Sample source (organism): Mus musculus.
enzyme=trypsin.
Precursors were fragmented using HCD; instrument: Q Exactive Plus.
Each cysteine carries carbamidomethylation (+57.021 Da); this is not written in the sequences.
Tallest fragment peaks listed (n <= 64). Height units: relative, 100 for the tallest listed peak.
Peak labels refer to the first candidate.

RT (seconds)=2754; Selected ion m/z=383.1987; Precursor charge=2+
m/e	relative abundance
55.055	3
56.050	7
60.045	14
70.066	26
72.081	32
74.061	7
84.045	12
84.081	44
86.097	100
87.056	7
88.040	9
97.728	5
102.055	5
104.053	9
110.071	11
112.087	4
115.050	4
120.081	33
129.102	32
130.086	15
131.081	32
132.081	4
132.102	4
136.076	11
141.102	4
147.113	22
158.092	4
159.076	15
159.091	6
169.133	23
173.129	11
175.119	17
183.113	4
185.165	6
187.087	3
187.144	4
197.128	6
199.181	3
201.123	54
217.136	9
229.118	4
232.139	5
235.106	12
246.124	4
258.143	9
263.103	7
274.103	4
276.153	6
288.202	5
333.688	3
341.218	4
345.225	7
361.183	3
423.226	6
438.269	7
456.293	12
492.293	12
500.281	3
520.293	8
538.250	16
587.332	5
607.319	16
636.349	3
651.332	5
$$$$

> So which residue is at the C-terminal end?
Arginine (R).

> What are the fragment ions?
y(1) +R	175.119
y(2) +G	232.139
y(3) +L	345.225
y(4) +F	492.293
y(5) +D	607.319
b(2) +SA	159.076
b(3) +D	274.103
y(1)-17	158.092
a(1)	60.045
a(2)	131.081
immonium L/I	86.097
immonium D	88.040
immonium R-17	112.087
immonium F	120.081

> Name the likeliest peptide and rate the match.
SADFLGR
Confidence in the match: firm, 99%
Lower-ranked matches: none found

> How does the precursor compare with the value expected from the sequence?
By calculation the m/z is 383.1981, which means an error of +1.5 ppm.

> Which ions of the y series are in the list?
y1, y2, y3, y4 and y5.

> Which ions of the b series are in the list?
b2 and b3.